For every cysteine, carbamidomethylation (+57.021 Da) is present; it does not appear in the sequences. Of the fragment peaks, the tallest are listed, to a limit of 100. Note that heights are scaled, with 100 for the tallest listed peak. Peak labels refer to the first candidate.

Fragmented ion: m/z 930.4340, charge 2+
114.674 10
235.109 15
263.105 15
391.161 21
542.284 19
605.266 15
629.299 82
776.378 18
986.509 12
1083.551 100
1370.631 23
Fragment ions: {"y9": 1083.551, "y5": 629.299, "y12": 1370.631, "b3": 391.161, "y9²⁺": 542.284, "y6": 776.378, "b2": 263.105, "a2": 235.109, "y8": 986.509}
Best candidate: DFQVGDDPPLFPNENR [90%]
Molecular formula: C82H118N22O28; Mass error: +2.6 ppm; Explained intensity: 92%; Backbone bonds with an ion: 7 of 15; Precursor neutral mass: 1858.853 Da; Peptide ends: one end was not made by the enzyme; Order not shown by the fragments: D1-F2, G5-D7, P9-L10, P12-R16

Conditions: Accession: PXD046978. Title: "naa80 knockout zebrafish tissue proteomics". The specimen is from Danio rerio. Sample details: material: gut; genotype: wild type. For digestion, trypsin was used. Acquired on Orbitrap Exploris 480 with HCD.